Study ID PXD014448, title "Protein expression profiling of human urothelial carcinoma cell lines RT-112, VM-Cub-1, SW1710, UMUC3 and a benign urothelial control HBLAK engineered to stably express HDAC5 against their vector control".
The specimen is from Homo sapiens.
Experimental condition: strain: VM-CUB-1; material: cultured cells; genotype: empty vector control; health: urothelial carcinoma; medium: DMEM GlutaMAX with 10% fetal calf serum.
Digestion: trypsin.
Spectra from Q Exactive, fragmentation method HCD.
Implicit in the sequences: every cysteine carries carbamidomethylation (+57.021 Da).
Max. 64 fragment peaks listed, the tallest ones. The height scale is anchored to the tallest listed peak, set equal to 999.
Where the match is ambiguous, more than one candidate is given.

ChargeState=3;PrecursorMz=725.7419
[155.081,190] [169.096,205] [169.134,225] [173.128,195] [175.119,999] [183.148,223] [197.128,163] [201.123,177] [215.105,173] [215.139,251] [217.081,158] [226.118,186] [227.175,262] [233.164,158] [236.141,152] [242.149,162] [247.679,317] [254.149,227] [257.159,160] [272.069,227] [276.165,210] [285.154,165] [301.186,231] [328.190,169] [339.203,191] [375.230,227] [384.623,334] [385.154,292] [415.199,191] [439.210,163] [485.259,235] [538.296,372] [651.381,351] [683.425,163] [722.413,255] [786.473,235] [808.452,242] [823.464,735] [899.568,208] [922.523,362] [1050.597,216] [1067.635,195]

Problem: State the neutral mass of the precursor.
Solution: 2174.204 Da [(m/z − 1.00728) × 3].

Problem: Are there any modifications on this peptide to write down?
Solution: No.

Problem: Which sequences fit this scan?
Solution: VDLFNGLLGPVQVTALYVTR - very high, 99%

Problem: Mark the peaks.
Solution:
- 175.119: y1
- 215.105: b2
- 254.149: int(GPV)
- 276.165: y2
- 285.154: int(NGL)
- 328.190: b3
- 375.230: y3
- 538.296: y4
- 651.381: y5
- 722.413: y6
- 823.464: y7
- 922.523: y8
- 1050.597: y9

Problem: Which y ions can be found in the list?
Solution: y1, y2, y3, y4, y5, y6, y7, y8 and y9.